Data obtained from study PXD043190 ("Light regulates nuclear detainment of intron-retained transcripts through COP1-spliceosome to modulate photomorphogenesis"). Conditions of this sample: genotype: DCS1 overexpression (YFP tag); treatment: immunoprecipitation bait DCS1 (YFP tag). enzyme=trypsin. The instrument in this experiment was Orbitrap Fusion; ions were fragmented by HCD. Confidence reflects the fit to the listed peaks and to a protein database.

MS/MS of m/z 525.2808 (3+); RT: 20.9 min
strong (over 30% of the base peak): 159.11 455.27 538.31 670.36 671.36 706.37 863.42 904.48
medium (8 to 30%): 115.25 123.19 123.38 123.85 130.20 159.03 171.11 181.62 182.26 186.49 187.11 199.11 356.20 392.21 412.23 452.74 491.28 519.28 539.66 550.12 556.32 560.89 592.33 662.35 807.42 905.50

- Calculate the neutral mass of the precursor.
  That works out to 1572.821 Da: (m/z − 1.00728) × 3.

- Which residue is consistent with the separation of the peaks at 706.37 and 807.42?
  The gap comes to 101.05. The residue that fits is threonine (T), residue mass 101.05.

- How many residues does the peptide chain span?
  It contains 15 residues.

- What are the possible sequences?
  RQAVTNPTNTVSGTK (firm, 99%)

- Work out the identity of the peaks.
  670.36 (b6+) | 706.37 (y7+) | 904.48 (y9+) | 538.31 (b5-H2O+) | 455.27 (b4+) | 159.11 (int. VS-CO) | 452.74 (y9++) | 356.20 (b3+) | 171.11 (int. AV) | 556.32 (b5+) | 592.33 (y6+) | 392.21 (y4+) | 807.42 (y8+) | 491.28 (y5+) | 187.11 (int. VS) | 519.28 (prec-H2O+++) | 199.11 (int. PT)

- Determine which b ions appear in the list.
  b3, b4, b5 and b6.

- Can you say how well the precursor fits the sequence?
  The calculated m/z equals 525.2813; accordingly, the error equals -0.9 ppm.